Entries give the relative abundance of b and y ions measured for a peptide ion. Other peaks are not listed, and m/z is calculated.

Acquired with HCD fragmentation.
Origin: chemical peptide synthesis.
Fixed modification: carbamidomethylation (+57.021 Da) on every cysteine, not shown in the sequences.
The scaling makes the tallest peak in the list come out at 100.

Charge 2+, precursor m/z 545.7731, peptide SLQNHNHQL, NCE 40
#1 132.102 | 34.69 [y1]
#2 201.123 | 100.00 [b2]
#3 260.160 | 39.11 [y2]
#4 329.182 | 21.48 [b3]
#5 381.686 | 8.56 [y6^2+]
#6 397.219 | 84.47 [y3]
#7 416.196 | 47.12 [b7^2+]
#8 443.225 | 11.38 [b4]
#9 445.715 | 9.84 [y7^2+]
#10 480.226 | 15.36 [b8^2+]
#11 511.262 | 34.35 [y4]
#12 580.284 | 41.02 [b5]
#13 648.321 | 52.73 [y5]
#14 694.327 | 82.71 [b6]
#15 762.364 | 42.29 [y6]
#16 831.386 | 50.93 [b7]
#17 890.423 | 13.56 [y7]

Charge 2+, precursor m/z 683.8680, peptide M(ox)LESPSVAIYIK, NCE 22
#1 147.113 | 6.09 [y1]
#2 260.197 | 7.31 [y2]
#3 261.127 | 82.76 [b2]
#4 390.169 | 59.08 [b3]
#5 423.260 | 22.85 [y3]
#6 445.771 | 4.08 [y8^2+]
#7 477.201 | 37.38 [b4]
#8 489.287 | 1.96 [y9^2+]
#9 536.344 | 6.55 [y4]
#10 553.808 | 1.20 [y10^2+]
#11 574.254 | 0.52 [b5]
#12 607.381 | 12.73 [y5]
#13 661.286 | 1.25 [b6]
#14 706.450 | 2.60 [y6]
#15 760.355 | 4.27 [b7]
#16 793.482 | 4.64 [y7]
#17 831.392 | 3.66 [b8]
#18 890.535 | 84.57 [y8]
#19 944.476 | 10.52 [b9]
#20 977.567 | 100.00 [y9]
#21 1106.609 | 90.48 [y10]
#22 1219.693 | 7.52 [y11]
#23 1220.623 | 4.31 [b11]

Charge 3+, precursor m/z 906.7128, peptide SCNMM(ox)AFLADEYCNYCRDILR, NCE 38
#1 175.119 | 98.05 [y1]
#2 248.070 | 100.00 [b2]
#3 288.203 | 13.62 [y2]
#4 362.113 | 44.51 [b3]
#5 401.287 | 88.57 [y3]
#6 493.153 | 11.01 [b4]
#7 516.314 | 19.93 [y4]
#8 716.827 | 26.51 [y10^2+]
#9 781.348 | 85.94 [y11^2+]
#10 838.861 | 21.37 [y12^2+]
#11 874.380 | 42.97 [y13^2+]
#12 930.922 | 44.48 [y14^2+]
#13 1004.456 | 47.90 [y15^2+]
#14 1039.975 | 61.38 [y16^2+]
#15 1113.492 | 11.47 [y17^2+]

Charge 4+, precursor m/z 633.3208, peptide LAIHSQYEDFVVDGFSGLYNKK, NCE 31
#1 147.113 | 26.98 [y1]
#2 185.128 | 21.36 [b2]
#3 275.208 | 5.00 [y2]
#4 325.685 | 4.36 [b6^2+]
#5 389.251 | 8.86 [y3]
#6 405.229 | 10.35 [y7^2+]
#7 407.216 | 17.38 [b7^2+]
#8 435.271 | 8.96 [b4]
#9 471.738 | 4.61 [b8^2+]
#10 478.764 | 6.48 [y8^2+]
#11 507.274 | 34.55 [y9^2+]
#12 522.303 | 7.14 [b5]
#13 529.251 | 21.90 [b9^2+]
#14 552.314 | 17.69 [y4]
#15 564.788 | 51.81 [y10^2+]
#16 602.785 | 7.24 [b10^2+]
#17 614.322 | 100.00 [y11^2+]
#18 650.362 | 33.08 [b6]
#19 663.856 | 64.45 [y12^2+]
#20 722.420 | 22.67 [y6]
#21 737.390 | 24.57 [y13^2+]
#22 745.023 | 5.31 [y19^3+]
#23 782.718 | 5.28 [y20^3+]
#24 794.904 | 32.52 [y14^2+]
#25 795.390 | 38.11 [b21^3+]
#26 806.397 | 10.11 [y21^3+]
#27 809.452 | 38.67 [y7]
#28 813.425 | 25.20 [b7]
#29 859.425 | 11.82 [y15^2+]
#30 933.439 | 2.79 [b17^2+]
#31 940.957 | 3.11 [y16^2+]
#32 942.468 | 6.95 [b8]
#33 956.520 | 5.63 [y8]
#34 1013.541 | 27.59 [y9]
#35 1048.502 | 3.70 [y18^2+]
#36 1057.495 | 33.59 [b9]
#37 1128.568 | 35.13 [y10]
#38 1204.563 | 18.21 [b10]
#39 1227.637 | 16.25 [y11]
#40 1326.705 | 2.58 [y12]

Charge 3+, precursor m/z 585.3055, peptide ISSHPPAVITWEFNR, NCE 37
#1 175.119 | 22.18 [y1]
#2 201.123 | 3.74 [b2]
#3 289.162 | 6.80 [y2]
#4 376.180 | 1.64 [y5^2+]
#5 425.214 | 28.30 [b4]
#6 436.230 | 55.57 [y3]
#7 502.282 | 3.73 [b10^2+]
#8 522.267 | 8.76 [b5]
#9 565.273 | 85.30 [y4]
#10 665.351 | 4.63 [y11^2+]
#11 690.357 | 43.87 [b7]
#12 751.352 | 90.87 [y5]
#13 789.425 | 91.26 [b8]
#14 852.400 | 100.00 [y6]
#15 902.509 | 17.68 [b9]
#16 965.484 | 16.11 [y7]
#17 1003.557 | 3.53 [b10]
#18 1232.642 | 1.54 [y10]
#19 1329.695 | 4.51 [y11]

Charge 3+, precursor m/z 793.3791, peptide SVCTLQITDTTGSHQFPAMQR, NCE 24
#1 187.108 | 20.31 [b2]
#2 347.138 | 20.64 [b3]
#3 448.186 | 6.18 [b4]
#4 507.751 | 5.05 [y8^2+]
#5 561.270 | 10.09 [b5]
#6 602.308 | 26.86 [y5]
#7 630.301 | 5.58 [y11^2+]
#8 680.825 | 9.86 [y12^2+]
#9 689.329 | 5.84 [b6]
#10 738.338 | 22.90 [y13^2+]
#11 749.376 | 10.30 [y6]
#12 788.862 | 84.33 [y14^2+]
#13 802.413 | 7.60 [b7]
#14 845.404 | 100.00 [y15^2+]
#15 888.915 | 10.41 [b16^2+]
#16 909.434 | 94.09 [y16^2+]
#17 965.976 | 47.78 [y17^2+]
#18 1014.494 | 6.33 [y8]
#19 1016.499 | 81.20 [y18^2+]
#20 1096.515 | 91.16 [y19^2+]
#21 1360.643 | 6.92 [y12]
#22 1475.670 | 5.28 [y13]
#23 1576.717 | 5.32 [y14]

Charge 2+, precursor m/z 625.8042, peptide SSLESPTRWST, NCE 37
#1 120.066 | 6.40 [y1]
#2 175.071 | 17.00 [b2]
#3 207.098 | 3.48 [y2]
#4 288.155 | 6.97 [b3]
#5 374.193 | 6.02 [y6^2+]
#6 393.177 | 0.86 [y3]
#7 417.198 | 4.25 [b4]
#8 417.709 | 0.54 [y7^2+]
#9 504.230 | 0.80 [b5]
#10 549.278 | 5.47 [y4]
#11 650.326 | 7.64 [y5]
#12 747.378 | 83.69 [y6]
#13 834.410 | 100.00 [y7]
#14 858.432 | 8.54 [b8]
#15 963.453 | 54.30 [y8]
#16 1076.537 | 10.97 [y9]
#17 1131.543 | 1.85 [b10]

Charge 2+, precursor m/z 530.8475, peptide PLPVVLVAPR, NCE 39
#1 175.119 | 63.62 [y1]
#2 211.144 | 45.83 [b2]
#3 272.172 | 12.13 [y2]
#4 343.209 | 18.79 [y3]
#5 442.277 | 37.40 [y4]
#6 555.361 | 49.71 [y5]
#7 654.430 | 100.00 [y6]
#8 753.498 | 23.84 [y7]
#9 850.551 | 98.88 [y8]

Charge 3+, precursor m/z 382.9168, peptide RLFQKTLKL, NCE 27
#1 132.102 | 100.00 [y1]
#2 187.144 | 14.16 [y3^2+]
#3 237.668 | 4.75 [y4^2+]
#4 260.197 | 49.37 [y2]
#5 270.192 | 50.29 [b2]
#6 301.715 | 6.39 [y5^2+]
#7 373.281 | 16.49 [y3]
#8 387.735 | 20.17 [b6^2+]
#9 417.261 | 83.79 [b3]
#10 444.277 | 25.37 [b7^2+]
#11 474.329 | 47.49 [y4]
#12 508.324 | 67.29 [b8^2+]
#13 545.319 | 67.77 [b4]
#14 602.424 | 27.47 [y5]
#15 673.414 | 29.71 [b5]
#16 774.462 | 11.27 [b6]
#17 887.546 | 30.03 [b7]